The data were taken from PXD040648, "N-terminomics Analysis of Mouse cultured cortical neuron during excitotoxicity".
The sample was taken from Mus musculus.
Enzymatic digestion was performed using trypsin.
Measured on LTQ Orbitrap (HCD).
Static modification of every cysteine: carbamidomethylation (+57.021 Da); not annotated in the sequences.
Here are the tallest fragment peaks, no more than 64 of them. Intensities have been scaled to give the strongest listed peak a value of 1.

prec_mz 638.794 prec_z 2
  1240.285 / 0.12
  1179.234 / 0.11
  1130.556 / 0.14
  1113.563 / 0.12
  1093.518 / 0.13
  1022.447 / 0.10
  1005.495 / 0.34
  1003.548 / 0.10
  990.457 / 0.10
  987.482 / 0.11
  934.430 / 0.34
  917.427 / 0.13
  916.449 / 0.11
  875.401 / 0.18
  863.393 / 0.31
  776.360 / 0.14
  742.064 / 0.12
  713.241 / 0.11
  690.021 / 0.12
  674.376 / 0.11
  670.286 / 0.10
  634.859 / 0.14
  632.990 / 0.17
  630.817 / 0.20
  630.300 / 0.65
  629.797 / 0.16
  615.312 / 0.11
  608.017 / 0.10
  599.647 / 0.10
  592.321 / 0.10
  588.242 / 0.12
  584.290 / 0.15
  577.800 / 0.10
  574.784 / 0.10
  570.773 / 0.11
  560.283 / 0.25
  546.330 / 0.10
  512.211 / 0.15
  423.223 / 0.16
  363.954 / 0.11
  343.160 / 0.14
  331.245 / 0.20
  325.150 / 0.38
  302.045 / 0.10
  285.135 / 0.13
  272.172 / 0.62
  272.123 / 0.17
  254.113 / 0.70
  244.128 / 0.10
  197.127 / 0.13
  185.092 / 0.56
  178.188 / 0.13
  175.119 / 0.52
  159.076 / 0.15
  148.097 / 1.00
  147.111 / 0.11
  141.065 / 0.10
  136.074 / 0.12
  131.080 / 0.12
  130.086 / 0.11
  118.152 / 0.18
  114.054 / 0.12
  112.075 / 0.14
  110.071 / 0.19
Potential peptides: {"(ac)-AASAASSEHFEK": "99%"}
Modifications: acetylation on the N-terminus; Formula: C54H81N15O21; Monoisotopic mass: 1275.5731 Da; Cleavages seen: 9 of 11; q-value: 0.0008; Source protein: Vesicle transport through interaction with t-SNAREs homolog 1B (Vti1b, O88384); Location: 2-13; Species: Mus musculus; Neutral mass: 1275.573 Da
Fragment assignments: [(254.113, "b3-H2O"), (185.092, "b2"), (325.150, "b4-H2O"), (934.430, "y8"), (863.393, "y7"), (560.283, "y4"), (110.071, "Imm-H"), (272.123, "b3"), (629.797, "parent-H2O(2+)"), (423.223, "y3"), (776.360, "y6"), (343.160, "b4"), (114.054, "b1"), (130.086, "y1-NH3"), (147.111, "y1"), (244.128, "a3")]